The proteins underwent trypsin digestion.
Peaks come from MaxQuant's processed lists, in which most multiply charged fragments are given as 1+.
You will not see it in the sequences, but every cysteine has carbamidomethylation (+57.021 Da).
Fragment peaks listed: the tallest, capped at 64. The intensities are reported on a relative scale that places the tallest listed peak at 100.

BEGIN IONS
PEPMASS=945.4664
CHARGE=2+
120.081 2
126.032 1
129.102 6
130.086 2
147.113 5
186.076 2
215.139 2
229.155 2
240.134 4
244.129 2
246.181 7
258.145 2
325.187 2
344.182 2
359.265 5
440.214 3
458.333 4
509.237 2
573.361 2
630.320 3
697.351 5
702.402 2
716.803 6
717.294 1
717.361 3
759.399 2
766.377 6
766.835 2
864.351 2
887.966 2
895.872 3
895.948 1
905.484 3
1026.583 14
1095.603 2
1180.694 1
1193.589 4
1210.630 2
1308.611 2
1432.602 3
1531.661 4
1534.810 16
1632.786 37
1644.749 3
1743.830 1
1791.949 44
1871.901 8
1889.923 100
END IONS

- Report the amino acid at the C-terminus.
  Lysine (K).

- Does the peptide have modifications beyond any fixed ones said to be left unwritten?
  Yep: phosphorylation on S7.

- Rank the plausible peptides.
  KEPNLDS(ph)PNIEDVIVK [almost certain]

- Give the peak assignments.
  147.113 [y1+ +K], 246.181 [y2+ +V], 359.265 [y3+ +I], 458.333 [y4+ +V], 573.361 [y5+ +D], 702.402 [y6+ +E], 1026.583 [y9+ +PNI], 1193.589 [y10+ +S(ph)], 1308.611 [y11+ +D], 1632.786 [y14+ +PNL], 258.145 [b2+ +KE], 697.351 [b6+], 864.351 [b7+ +S(ph)], 1432.602 [b12+], 716.803 [b12++], 1531.661 [b13+ +V], 1644.749 [b14+ +I], 1743.830 [b15+ +V], 129.102 [y1-H2O+], 130.086 [y1-NH3+], 229.155 [y2-NH3+], 1095.603 [y10-H3PO4+], 1210.630 [y11-H3PO4+], 1534.810 [y14-H3PO4+], 240.134 [b2-H2O+], 766.377 [b7-H3PO4+], 1889.923 [parent+], 325.187 [PNL internal], 440.214 [PNLD internal], 717.294 [b12++ isotope]

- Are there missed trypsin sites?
  Yes, 1; the enzyme did not cut after K1.

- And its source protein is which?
  Class II aldolase/adducin N-terminal domain-containing protein (A0A913WXJ3), residues 443 to 458.

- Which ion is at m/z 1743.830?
  At m/z 1743.830: b15+, corresponding to the first 15 residues (KEPNLDSPNIEDVIV), charge 1+.

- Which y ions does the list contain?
  y1, y2, y3, y4, y5, y6, y9, y10, y11 and y14.